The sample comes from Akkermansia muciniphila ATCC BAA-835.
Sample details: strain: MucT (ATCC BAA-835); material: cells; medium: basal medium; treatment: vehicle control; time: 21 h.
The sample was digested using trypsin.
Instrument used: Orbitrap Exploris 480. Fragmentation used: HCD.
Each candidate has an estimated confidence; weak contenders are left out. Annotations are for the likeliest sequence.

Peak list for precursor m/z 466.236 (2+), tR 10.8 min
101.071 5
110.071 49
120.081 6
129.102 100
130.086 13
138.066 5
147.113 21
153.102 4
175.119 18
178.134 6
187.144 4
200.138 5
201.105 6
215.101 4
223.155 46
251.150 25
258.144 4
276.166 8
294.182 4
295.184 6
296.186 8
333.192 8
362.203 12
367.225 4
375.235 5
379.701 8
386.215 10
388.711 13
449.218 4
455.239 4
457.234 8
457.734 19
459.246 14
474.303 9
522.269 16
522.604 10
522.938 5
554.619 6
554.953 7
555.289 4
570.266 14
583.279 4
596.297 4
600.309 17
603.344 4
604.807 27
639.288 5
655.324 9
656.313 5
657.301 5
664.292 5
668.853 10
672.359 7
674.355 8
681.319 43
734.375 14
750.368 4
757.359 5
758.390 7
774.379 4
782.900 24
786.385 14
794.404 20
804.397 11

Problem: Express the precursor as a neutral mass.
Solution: By the relation M = (m/z − 1.00728) × 2, M is 930.457 Da.

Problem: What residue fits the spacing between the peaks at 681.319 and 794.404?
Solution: Taking the difference yields 113.085, in agreement with leucine or isoleucine (L/I), residue mass 113.084.

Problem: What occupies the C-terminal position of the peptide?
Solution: K, lysine.

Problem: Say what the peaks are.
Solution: immonium Q at 101.071 | immonium H at 110.071 | immonium F at 120.081 | y1-18 at 129.102 | y1-17 at 130.086 | y1 at 147.113 | a2 at 223.155 | b2 at 251.150 | y2-17 at 258.144 | y3 at 362.203 | b4 at 455.239 | prec-18^2+ at 457.234 | b5 at 570.266 | b6-18 at 639.288 | b6 at 657.301 | y6-17 at 664.292 | y6 at 681.319 | y7 at 794.404

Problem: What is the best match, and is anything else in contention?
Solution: HIGFDSQK, probability 0.99

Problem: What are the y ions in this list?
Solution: y1, y3, y6 and y7.

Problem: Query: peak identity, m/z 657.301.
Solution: Identity of m/z 657.301: b6 - the first 6 residues (HIGFDS), charge 1+.

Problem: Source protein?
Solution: LamG domain-containing protein (Amuc_1989, B2UNT4), residues 124 to 131.

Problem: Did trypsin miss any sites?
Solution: No, none.